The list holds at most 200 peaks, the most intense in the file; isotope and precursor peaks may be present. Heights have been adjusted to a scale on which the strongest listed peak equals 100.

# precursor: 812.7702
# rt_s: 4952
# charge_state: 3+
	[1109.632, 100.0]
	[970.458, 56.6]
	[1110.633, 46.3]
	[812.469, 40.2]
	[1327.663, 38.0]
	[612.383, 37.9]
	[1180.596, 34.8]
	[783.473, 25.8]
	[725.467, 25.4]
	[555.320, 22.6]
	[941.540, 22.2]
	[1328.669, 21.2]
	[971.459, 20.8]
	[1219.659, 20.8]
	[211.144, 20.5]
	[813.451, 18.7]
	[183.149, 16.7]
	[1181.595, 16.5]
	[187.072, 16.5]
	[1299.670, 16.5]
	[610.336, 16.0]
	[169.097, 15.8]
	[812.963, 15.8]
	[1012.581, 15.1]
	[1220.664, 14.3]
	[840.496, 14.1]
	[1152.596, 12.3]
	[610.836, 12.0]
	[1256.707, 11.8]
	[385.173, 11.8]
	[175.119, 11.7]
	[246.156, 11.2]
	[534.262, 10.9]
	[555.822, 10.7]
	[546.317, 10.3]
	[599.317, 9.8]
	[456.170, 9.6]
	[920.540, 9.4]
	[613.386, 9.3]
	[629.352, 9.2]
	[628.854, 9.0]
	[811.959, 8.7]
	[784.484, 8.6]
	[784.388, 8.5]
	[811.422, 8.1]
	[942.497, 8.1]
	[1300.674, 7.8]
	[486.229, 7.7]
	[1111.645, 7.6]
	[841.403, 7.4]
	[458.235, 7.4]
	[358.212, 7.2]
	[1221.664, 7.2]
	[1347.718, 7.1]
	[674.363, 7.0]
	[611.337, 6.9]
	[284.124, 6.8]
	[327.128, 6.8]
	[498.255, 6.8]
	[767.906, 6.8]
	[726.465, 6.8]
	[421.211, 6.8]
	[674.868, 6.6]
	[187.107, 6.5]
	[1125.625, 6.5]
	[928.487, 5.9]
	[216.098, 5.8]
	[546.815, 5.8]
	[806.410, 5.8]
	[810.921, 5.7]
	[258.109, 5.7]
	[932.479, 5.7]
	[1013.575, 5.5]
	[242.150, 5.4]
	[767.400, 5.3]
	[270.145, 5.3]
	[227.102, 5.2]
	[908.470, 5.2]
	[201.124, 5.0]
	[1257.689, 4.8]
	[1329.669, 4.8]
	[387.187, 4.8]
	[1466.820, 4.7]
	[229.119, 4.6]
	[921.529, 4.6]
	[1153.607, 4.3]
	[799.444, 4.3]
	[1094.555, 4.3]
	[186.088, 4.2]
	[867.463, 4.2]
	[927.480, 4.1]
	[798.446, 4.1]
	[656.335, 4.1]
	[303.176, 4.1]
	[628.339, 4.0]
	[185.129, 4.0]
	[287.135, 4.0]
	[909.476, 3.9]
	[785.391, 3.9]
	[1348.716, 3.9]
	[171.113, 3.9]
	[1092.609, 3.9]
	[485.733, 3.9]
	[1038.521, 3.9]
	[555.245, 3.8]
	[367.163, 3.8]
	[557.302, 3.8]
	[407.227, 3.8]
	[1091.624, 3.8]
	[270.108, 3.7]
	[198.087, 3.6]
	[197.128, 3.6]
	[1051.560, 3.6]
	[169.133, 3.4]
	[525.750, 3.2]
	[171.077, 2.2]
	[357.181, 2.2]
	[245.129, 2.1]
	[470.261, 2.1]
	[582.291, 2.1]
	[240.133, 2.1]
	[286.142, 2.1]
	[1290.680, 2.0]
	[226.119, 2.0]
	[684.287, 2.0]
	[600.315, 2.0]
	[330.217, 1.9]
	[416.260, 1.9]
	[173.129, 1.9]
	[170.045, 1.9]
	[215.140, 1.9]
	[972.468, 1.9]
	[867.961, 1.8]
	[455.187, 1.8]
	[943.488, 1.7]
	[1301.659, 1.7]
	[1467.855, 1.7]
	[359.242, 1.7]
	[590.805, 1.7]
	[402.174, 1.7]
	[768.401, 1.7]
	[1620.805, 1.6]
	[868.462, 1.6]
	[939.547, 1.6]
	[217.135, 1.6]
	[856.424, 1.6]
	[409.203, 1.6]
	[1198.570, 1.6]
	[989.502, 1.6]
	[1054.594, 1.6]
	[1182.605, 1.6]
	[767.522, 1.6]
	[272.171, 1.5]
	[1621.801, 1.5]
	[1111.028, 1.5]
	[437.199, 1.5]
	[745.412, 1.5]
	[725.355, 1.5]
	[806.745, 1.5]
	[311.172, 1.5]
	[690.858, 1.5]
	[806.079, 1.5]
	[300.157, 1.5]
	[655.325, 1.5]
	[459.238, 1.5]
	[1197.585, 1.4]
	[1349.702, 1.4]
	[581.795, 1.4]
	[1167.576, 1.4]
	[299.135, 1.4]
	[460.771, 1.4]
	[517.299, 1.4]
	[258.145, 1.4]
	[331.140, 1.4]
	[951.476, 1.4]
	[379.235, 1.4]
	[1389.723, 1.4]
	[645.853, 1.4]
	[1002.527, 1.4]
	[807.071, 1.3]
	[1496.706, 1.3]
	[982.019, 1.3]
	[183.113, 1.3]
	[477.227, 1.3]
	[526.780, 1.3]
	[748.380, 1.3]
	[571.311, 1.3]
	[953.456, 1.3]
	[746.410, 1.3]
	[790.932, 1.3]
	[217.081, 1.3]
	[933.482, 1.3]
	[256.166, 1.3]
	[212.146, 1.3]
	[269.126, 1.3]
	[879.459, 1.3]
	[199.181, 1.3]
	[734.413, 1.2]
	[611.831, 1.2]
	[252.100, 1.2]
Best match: RAEELGQGEPLFPATDLPVIQR - secure
Modified residues: none; Matched intensity: 63%; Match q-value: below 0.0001; Source protein: GST N-terminal domain-containing protein (MXAN_6790, Q1CXG6); Location: 84-105; Protein's organism: Myxococcus xanthus; Observed mass: 2435.289 Da; Order not shown by the fragments: R1-E3, P18-V19
Fragment matches: {"175.119": "y1", "303.176": "y2", "416.260": "y3", "612.383": "y5", "725.467": "y6", "840.496": "y7", "941.540": "y8", "1012.581": "y9", "1109.632": "y10", "555.320": "y10(2+)", "1256.707": "y11", "628.854": "y11(2+)", "1466.820": "y13", "798.446": "y14(2+)", "357.181": "b3", "486.229": "b4", "599.317": "b5", "300.157": "b5(2+)", "656.335": "b6", "784.388": "b7", "841.403": "b8", "421.211": "b8(2+)", "970.458": "b9", "485.733": "b9(2+)", "534.262": "b10(2+)", "1180.596": "b11", "590.805": "b11(2+)", "1327.663": "b12", "748.380": "b14(2+)", "856.424": "b16(2+)", "1091.624": "y10-H2O", "1092.609": "y10-NH3", "546.317": "y10-H2O(2+)", "582.291": "b5-NH3", "477.227": "b9-NH3(2+)", "525.750": "b10-NH3(2+)", "581.795": "b11-H2O(2+)", "655.325": "b12-H2O(2+)", "458.235": "a4", "628.339": "a6", "1152.596": "a11", "1299.670": "a12", "169.097": "int PA", "169.133": "int PV-CO", "171.113": "int LG", "183.149": "int PL-CO", "186.088": "int GQ", "187.072": "int GE", "197.128": "int PV", "211.144": "int PL", "217.081": "int TD", "217.135": "int FP-CO", "227.102": "int EP", "229.119": "int DL", "242.150": "int IQ", "245.129": "int FP", "270.145": "int PAT", "284.124": "int GEP", "358.212": "int PLF", "385.173": "int PATD", "498.255": "int PATDL", "212.146": "int PL+i", "459.238": "a4+i", "546.815": "y10-H2O(2+)+i", "555.822": "y10(2+)+i", "600.315": "b5+i", "613.386": "y5+i", "629.352": "y11(2+)+i", "726.465": "y6+i", "785.391": "b7+i", "971.459": "b9+i", "972.468": "b9+2i", "1110.633": "y10+i", "1111.645": "y10+2i", "1153.607": "a11+i", "1181.595": "b11+i", "1182.605": "b11+2i", "1300.674": "a12+i", "1328.669": "b12+i", "1329.669": "b12+2i"}
Probable second peptide in the scan: LSDAIADGDPIVAVIR/2 at m/z 812.95, with b2 201.124, b4 387.187, b6 571.311, y10 1054.594, y11 1125.625

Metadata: Biological source: Myxococcus xanthus DK 1622. Conditions of this sample: strain: DK1622 derivative. Digest: trypsin. The measurements were made on Q Exactive.